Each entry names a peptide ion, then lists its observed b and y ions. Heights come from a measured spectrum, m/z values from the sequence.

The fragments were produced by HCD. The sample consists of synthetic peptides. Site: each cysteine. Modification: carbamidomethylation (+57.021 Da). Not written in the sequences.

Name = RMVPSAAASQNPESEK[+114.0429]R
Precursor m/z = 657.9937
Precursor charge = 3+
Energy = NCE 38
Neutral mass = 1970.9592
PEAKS
175.119[0.10] (y1)
288.149[0.01] (b2)
321.673[0.05] (b6++)
357.192[0.12] (b7++)
387.217[0.14] (b3)
392.710[0.06] (b8++)
417.257[0.17] (y2)
430.217[0.22] (y6++)
436.226[0.03] (b9++)
546.299[0.05] (y3)
557.277[0.02] (b11++)
571.302[0.10] (b5)
633.331[0.36] (y4)
642.339[0.59] (b6)
713.376[0.56] (b7)
762.374[0.20] (y5)
784.413[0.29] (b8)
859.427[1.00] (y6)
871.445[0.17] (b9)
973.470[0.30] (y7)
999.504[0.12] (b10)
1101.528[0.05] (y8)
1113.547[0.15] (b11)
1188.560[0.06] (y9)
1259.597[0.01] (y10)
//

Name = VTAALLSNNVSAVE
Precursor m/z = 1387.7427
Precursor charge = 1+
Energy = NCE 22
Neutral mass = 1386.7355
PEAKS
456.282[0.06] (b5)
569.366[0.13] (b6)
618.309[0.02] (y6)
656.398[0.05] (b7)
732.352[0.07] (y7)
770.441[0.08] (b8)
819.384[0.17] (y8)
884.484[0.28] (b9)
932.468[0.11] (y9)
983.552[1.00] (b10)
1045.552[0.06] (y10)
1070.584[0.18] (b11)
1116.589[0.04] (y11)
1141.621[0.32] (b12)
1187.627[0.03] (y12)
1240.690[0.61] (b13)
//

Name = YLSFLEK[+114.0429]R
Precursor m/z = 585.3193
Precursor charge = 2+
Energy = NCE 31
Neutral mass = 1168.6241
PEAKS
175.119[0.04] (y1)
277.155[0.17] (b2)
364.187[0.06] (b3)
403.730[0.02] (y5++)
417.257[0.08] (y2)
447.246[0.02] (y6++)
503.788[0.02] (y7++)
546.299[0.15] (y3)
659.383[0.22] (y4)
806.452[0.21] (y5)
893.484[1.00] (y6)
1006.568[0.08] (y7)
//

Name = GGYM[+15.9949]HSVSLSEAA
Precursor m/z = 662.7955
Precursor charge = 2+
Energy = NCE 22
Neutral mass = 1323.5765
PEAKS
161.092[0.45] (y2)
290.135[0.12] (y3)
377.167[0.19] (y4)
474.716[0.08] (b9++)
490.251[0.04] (y5)
518.232[0.13] (b10++)
577.283[0.11] (y6)
582.753[0.66] (b11++)
618.272[1.00] (b12++)
748.308[0.24] (b7)
835.340[0.10] (b8)
948.424[0.38] (b9)
1035.456[0.21] (b10)
1164.499[0.31] (b11)
//

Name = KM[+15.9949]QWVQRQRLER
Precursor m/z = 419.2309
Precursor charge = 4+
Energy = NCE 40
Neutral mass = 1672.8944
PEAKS
175.119[1.00] (y1)
276.138[0.02] (b2)
287.177[0.02] (y4++)
304.162[0.12] (y2)
329.193[0.15] (y7+++)
351.206[0.15] (y5++)
362.216[0.12] (y8+++)
417.246[0.25] (y3)
424.242[0.30] (y9+++)
466.929[0.77] (y10+++)
493.286[0.08] (y7++)
515.940[0.10] (y11+++)
542.820[0.20] (y8++)
635.860[0.30] (y9++)
699.889[0.05] (y10++)
701.405[0.02] (y5)
//

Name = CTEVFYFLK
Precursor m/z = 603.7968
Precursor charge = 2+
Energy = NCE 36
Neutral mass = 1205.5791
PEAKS
147.113[0.83] (y1)
260.197[0.96] (y2)
262.086[0.56] (b2)
391.128[0.57] (b3)
407.265[1.00] (y3)
490.197[0.11] (b4)
570.329[0.76] (y4)
717.397[0.87] (y5)
816.465[0.47] (y6)
945.508[0.43] (y7)
1046.556[0.19] (y8)
//

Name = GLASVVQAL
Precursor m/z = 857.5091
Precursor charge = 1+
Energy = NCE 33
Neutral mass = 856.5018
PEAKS
132.102[0.29] (y1)
171.113[0.37] (b2)
203.139[0.07] (y2)
242.150[0.66] (b3)
329.182[0.71] (b4)
331.198[0.46] (y3)
428.250[1.00] (b5)
430.266[0.29] (y4)
527.319[0.41] (b6)
655.377[0.17] (b7)
726.414[0.29] (b8)
//

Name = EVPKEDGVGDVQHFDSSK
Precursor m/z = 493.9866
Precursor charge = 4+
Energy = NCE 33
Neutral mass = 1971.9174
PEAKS
147.113[0.21] (y1)
229.118[0.09] (b2)
234.145[0.11] (y2)
321.177[0.40] (y3)
360.669[0.19] (y6++)
424.698[0.08] (y7++)
436.204[0.19] (y4)
474.233[0.31] (y8++)
531.746[0.16] (y9++)
549.925[0.18] (y15+++)
560.257[1.00] (y10++)
582.276[0.34] (y16+++)
583.272[0.52] (y5)
609.791[0.07] (y11++)
627.304[0.08] (b12++)
638.302[0.12] (y12++)
695.815[0.11] (y13++)
720.331[0.67] (y6)
755.357[0.04] (b7)
760.337[0.16] (y14++)
824.384[0.14] (y15++)
848.390[0.17] (y7)
947.458[0.08] (y8)
1026.474[0.02] (b10)
1062.485[0.04] (y9)
1119.506[0.16] (y10)
1390.623[0.01] (y13)
//

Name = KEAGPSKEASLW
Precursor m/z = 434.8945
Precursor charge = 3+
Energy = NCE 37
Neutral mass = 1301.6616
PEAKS
205.097[1.00] (y1)
258.145[0.12] (b2)
318.181[0.04] (y2)
329.182[0.15] (b3)
386.203[0.16] (b4)
405.213[0.06] (y3)
414.217[0.05] (b8++)
449.735[0.04] (b9++)
483.256[0.04] (b5)
493.251[0.06] (b10++)
570.288[0.29] (b6)
698.383[0.17] (b7)
733.388[0.01] (y6)
827.426[0.07] (b8)
898.463[0.04] (b9)
985.495[0.04] (b10)
//

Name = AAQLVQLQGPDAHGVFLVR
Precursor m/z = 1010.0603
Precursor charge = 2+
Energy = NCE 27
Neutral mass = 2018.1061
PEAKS
175.119[0.24] (y1)
271.140[0.47] (b3)
274.187[0.06] (y2)
384.224[0.59] (b4)
387.271[0.12] (y3)
483.293[0.53] (b5)
534.340[0.18] (y4)
611.351[0.24] (b6)
690.430[0.24] (y6)
724.435[0.35] (b7)
768.918[0.12] (y14++)
818.452[0.12] (y15++)
827.489[0.12] (y7)
852.494[0.12] (b8)
874.994[0.12] (y16++)
898.526[0.29] (y8)
909.515[0.12] (b9)
939.023[0.12] (y17++)
1110.605[0.41] (y10)
1167.627[1.00] (y11)
1295.686[0.47] (y12)
1329.691[0.06] (b13)
1408.770[0.29] (y13)
1536.828[0.35] (y14)
1635.897[0.12] (y15)
//

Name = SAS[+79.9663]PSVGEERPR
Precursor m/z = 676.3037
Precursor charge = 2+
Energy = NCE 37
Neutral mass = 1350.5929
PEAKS
159.076[0.02] (b2)
175.119[0.06] (y1)
272.172[0.15] (y2)
372.193[0.08] (y6++)
421.728[0.04] (y7++)
428.273[0.10] (y3)
465.244[0.05] (y8++)
513.770[1.00] (y9++)
557.315[0.11] (y4)
686.358[0.04] (y5)
743.379[0.17] (y6)
842.448[0.07] (y7)
929.480[0.07] (y8)
1026.533[0.13] (y9)
//

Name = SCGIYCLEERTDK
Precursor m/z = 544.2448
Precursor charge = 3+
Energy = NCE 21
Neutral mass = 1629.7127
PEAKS
248.070[0.20] (b2)
305.091[0.03] (b3)
418.175[0.03] (b4)
525.748[0.02] (y8++)
607.280[0.18] (y9++)
663.822[0.05] (y10++)
692.332[1.00] (y11++)
772.348[0.04] (y12++)
//